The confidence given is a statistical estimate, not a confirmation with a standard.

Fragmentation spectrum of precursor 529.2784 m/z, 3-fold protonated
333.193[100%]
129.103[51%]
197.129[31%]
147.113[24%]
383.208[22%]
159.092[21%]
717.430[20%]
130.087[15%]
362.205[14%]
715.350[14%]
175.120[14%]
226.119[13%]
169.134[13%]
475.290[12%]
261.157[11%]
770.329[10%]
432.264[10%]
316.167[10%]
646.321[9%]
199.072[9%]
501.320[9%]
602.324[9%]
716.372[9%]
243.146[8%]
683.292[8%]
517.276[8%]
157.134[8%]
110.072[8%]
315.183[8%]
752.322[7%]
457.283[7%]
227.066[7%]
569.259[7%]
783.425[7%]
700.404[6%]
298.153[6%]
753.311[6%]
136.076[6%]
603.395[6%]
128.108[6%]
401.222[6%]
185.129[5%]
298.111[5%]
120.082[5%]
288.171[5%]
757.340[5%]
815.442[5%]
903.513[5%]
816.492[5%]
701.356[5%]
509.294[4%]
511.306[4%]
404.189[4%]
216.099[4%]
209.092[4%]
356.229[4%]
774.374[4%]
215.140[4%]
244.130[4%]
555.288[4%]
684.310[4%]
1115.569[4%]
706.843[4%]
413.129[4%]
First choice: ALT(-18.01)DADNSVNKLTNK
Assignment confidence: uncertain, 50%
Other candidates: ALTD(-18.01)ADNSVNKLTNK (outside chance, 35%); anything else (outside chance, 15%)
The doubt is over which residue is modified.
Peak identities under the best match: y1 (147.113), y2 (261.157), y3 (362.205), y4 (475.290), y6 (717.430), y7 (816.492), y9(2+) (509.294), y11(2+) (602.324), y13(2+) (701.356), b2 (185.129), b6 (569.259), b8 (770.329), y1-18 (129.103), y1-17 (130.087), y2-18 (243.146), y2-17 (244.130), y4-18 (457.283), y6-17 (700.404), y10-17 (1115.569), b8-18 (752.322), b8-17 (753.311), a2 (157.134), internal NKL (356.229)

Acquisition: The biological source of the sample is Homo sapiens. Experimental condition: material: integrin adhesion complexes from keratinocytes; time: 72 h culture; extract: DTBP-crosslinked integrin adhesion complex isolation, in-gel trypsin digestion. The protein sample was treated with trypsin for digestion. Mass spectrometer used: Q Exactive HF.